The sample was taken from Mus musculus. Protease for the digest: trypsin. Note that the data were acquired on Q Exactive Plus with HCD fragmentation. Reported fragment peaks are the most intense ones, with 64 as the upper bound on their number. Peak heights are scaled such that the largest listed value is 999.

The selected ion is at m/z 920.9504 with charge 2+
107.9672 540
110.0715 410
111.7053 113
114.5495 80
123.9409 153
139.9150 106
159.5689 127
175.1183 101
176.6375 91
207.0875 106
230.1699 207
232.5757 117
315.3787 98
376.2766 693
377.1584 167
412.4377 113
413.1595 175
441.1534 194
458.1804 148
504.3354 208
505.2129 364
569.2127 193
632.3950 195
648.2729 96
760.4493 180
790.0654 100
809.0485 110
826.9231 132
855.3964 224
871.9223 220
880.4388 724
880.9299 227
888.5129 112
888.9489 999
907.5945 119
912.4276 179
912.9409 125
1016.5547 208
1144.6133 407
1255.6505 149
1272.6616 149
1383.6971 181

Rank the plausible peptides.
1) (ac)-M(ox)NHQQQQQQQQK(tmt) (confident)

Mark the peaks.
  376.2766 y1
  504.3354 y2
  632.3950 y3
  760.4493 y4
  888.5129 y5
  1016.5547 y6
  1144.6133 y7
  1272.6616 y8
  441.1534 b3
  569.2127 b4
  1255.6505 y8-NH3
  1383.6971 y9-NH3
  377.1584 b3-CH4SO
  505.2129 b4-CH4SO
  413.1595 a3
  888.9489 parent-CH4SO++
  912.4276 parent-NH3++
  110.0715 imm. H
  230.1699 cleaved tag